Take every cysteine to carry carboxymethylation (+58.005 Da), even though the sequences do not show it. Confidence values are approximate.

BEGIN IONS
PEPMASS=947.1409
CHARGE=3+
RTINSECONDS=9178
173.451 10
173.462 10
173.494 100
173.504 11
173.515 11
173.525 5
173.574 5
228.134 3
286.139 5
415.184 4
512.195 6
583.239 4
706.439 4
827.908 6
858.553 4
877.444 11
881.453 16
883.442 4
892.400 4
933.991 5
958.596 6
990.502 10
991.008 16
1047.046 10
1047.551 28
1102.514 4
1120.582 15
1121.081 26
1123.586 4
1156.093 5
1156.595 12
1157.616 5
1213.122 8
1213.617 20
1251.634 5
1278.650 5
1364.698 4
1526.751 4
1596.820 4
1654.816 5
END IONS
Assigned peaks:
286.139 → b3
415.184 → b4
512.195 → b5-NH3
583.239 → b6-NH3
881.453 → y7
990.502 → y16++
991.008 → y16++ iso1
1047.046 → y17++
1120.582 → y18++
1121.081 → y18++ iso1
1123.586 → y9
1156.093 → y19++
1156.595 → y19++ iso1
1213.122 → y20++
1213.617 → y20++ iso1
1251.634 → y10
Leading candidate: GDLENAFLNLVQCIQNKPLYFADR
Match probability: 90%
Modifications: only the fixed ones; Matched intensity: 39%; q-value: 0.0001

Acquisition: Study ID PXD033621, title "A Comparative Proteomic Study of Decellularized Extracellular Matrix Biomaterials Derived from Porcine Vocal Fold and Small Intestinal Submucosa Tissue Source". The sample analysed here came from Sus scrofa. Sample conditions: material: vocal fold; treatment: native (not decellularized). Digested with trypsin. Recorded on Orbitrap Fusion.